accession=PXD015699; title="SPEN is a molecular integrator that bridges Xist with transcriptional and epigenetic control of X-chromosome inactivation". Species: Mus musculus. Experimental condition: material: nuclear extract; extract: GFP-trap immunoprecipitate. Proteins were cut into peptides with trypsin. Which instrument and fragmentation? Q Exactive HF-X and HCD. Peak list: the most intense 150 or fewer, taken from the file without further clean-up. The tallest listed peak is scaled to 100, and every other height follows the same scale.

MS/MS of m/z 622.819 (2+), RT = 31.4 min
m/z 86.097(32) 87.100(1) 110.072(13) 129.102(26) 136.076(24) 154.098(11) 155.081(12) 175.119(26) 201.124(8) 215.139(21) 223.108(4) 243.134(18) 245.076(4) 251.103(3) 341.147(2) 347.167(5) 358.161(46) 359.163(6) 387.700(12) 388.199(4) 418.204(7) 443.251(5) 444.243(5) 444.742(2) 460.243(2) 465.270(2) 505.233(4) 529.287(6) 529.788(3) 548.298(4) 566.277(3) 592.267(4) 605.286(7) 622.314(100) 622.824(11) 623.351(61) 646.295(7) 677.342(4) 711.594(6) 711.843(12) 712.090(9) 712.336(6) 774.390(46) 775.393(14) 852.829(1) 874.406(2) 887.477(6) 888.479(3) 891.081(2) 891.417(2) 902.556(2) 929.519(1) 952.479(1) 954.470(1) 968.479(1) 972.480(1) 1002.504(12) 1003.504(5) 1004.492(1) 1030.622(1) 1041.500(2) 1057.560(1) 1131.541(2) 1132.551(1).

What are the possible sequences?
LEDLPENMRK (99%)

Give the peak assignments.
548.298 y4
677.342 y5
774.390 y6
387.700 y6 2+
887.477 y7
444.243 y7 2+
1002.504 y8
1131.541 y9
566.277 y9 2+
243.134 b2
358.161 b3
129.102 y1-H2O
215.139 a2
245.076 int(ED)
341.147 int(PEN)
86.097 imm(L/I)
87.100 imm(L/I) iso1
359.163 b3 iso1
388.199 y6 2+ iso1
444.742 y7 2+ iso1
775.393 y6 iso1
888.479 y7 iso1
1003.504 y8 iso1
1132.551 y9 iso1